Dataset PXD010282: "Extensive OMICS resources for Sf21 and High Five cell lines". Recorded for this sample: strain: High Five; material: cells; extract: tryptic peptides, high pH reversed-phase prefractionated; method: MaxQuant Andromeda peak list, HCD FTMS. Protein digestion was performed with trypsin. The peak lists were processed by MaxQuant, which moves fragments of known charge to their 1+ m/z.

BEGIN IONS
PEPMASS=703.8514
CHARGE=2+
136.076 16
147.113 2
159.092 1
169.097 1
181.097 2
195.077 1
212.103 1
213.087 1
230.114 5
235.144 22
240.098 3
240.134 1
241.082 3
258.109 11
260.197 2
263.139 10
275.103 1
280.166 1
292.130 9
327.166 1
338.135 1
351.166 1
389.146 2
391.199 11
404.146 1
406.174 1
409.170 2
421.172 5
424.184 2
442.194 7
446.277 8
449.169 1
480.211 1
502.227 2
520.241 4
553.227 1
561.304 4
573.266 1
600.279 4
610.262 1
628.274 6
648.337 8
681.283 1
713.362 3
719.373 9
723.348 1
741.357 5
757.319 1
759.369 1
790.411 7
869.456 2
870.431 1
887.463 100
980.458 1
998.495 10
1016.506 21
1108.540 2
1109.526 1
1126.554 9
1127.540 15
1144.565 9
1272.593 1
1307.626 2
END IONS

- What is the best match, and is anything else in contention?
  VYQEPAASDWLK, secure

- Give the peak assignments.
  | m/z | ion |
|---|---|
| 136.076 | immonium Y |
| 147.113 | y1 |
| 159.092 | immonium W |
| 169.097 | internal PA |
| 212.103 | internal AAS-H2O |
| 230.114 | internal AAS |
| 235.144 | a2 |
| 240.098 | internal QE-H2O |
| 240.134 | internal PAA |
| 258.109 | internal QE |
| 260.197 | y2 |
| 263.139 | b2 |
| 292.130 | internal YQ |
| 327.166 | internal PAAS |
| 389.146 | internal SDW |
| 391.199 | b3 |
| 421.172 | internal YQE |
| 442.194 | internal PAASD |
| 446.277 | y3 |
| 502.227 | b4-H2O |
| 520.241 | b4 |
| 561.304 | y4 |
| 628.274 | internal PAASDW |
| 648.337 | y5 |
| 719.373 | y6 |
| 741.357 | b7-H2O |
| 759.369 | b7 |
| 790.411 | y7 |
| 869.456 | y8-H2O |
| 870.431 | y8-NH3 |
| 887.463 | y8 |
| 998.495 | y9-H2O |
| 1016.506 | y9 |
| 1126.554 | y10-H2O |
| 1127.540 | y10-NH3 |
| 1144.565 | y10 |
| 1307.626 | y11 |

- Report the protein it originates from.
  Pyruvate kinase (LOC113500423, A0A7E5W8P4, Trichoplusia ni), residues 478 to 489.

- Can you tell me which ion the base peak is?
  The ion observed at m/z 887.463 is y8. It represents the last 8 residues (PAASDWLK), charge 1+.